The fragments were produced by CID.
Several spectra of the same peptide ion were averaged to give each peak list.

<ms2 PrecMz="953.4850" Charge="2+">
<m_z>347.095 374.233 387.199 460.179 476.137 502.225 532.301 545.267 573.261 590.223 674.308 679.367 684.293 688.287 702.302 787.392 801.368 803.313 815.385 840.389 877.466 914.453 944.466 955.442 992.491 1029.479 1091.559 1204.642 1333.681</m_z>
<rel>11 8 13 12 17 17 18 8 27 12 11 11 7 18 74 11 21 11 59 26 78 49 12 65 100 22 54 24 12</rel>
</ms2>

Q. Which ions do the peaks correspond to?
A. y4 = 374.233 | y6 +GT = 532.301 | y7 +F = 679.367 | y9 +PT = 877.466 | y10 +D = 992.491 | y11 +V = 1091.559 | y12 +L = 1204.642 | y13 +E = 1333.681 | y16++ +C[+57.0215]DA = 840.389 | b3 +IIC[+57.0215] = 387.199 | b4 +D = 502.225 | b5 +A = 573.261 | b6 +E = 702.302 | b7 +L = 815.385 | b8 +V = 914.453 | b9 +D = 1029.479 | b6-H2O = 684.293 | a5 = 545.267 | a6 = 674.308 | a7 = 787.392 | prec-H2O++ = 944.466 | C[+57.0215]DA internal = 347.095 | IC[+57.0215]DA internal = 460.179 | C[+57.0215]DAE internal = 476.137

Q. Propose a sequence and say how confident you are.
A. IIC[+57.0215]DAELVDPTFGTGAVK
Certainty: 0.99